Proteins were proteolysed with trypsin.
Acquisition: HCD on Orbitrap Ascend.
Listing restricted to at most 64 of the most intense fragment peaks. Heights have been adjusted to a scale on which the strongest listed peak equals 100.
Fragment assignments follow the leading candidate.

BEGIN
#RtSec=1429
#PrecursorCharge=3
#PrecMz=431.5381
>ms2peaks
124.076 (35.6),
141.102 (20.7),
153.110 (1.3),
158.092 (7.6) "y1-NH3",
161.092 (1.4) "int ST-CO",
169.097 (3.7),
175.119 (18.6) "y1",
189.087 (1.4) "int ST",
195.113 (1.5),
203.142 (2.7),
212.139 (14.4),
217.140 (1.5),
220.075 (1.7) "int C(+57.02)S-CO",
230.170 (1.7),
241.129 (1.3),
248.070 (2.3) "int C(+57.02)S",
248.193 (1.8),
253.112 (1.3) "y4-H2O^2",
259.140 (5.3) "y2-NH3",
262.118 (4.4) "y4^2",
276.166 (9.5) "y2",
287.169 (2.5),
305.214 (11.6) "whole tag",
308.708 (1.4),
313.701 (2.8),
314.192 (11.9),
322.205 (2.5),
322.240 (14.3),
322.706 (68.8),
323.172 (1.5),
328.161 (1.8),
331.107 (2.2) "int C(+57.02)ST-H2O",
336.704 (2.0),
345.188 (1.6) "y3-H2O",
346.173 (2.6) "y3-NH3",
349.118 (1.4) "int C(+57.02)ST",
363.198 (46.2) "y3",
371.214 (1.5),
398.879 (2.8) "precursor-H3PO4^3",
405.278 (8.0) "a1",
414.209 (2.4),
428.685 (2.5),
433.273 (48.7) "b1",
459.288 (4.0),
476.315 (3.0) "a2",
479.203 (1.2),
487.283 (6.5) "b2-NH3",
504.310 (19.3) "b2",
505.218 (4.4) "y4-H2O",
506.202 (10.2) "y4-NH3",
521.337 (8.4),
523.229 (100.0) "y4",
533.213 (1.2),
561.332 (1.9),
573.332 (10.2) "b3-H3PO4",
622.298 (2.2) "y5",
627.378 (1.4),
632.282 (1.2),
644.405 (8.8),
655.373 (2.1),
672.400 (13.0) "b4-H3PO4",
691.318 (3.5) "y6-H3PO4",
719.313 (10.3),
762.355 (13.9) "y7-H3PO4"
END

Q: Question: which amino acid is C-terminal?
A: Residue: arginine (R).

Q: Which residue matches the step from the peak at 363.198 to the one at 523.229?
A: The peaks are 160.031 apart, matching cysteine (C) with carbamidomethylation with residue mass 160.031.

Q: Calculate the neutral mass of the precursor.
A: By the relation M = (m/z − 1.00728) × 3, M is 1291.592 Da.

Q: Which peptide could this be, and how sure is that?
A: (+304.21)-QAS(+79.97)VC(+57.02)STR
P(correct): 99%

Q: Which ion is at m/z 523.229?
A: Peak m/z 523.229 -> y4: the last 4 residues (CSTR), charge 1+.

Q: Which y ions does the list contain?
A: y1, y2, y3, y4 and y5.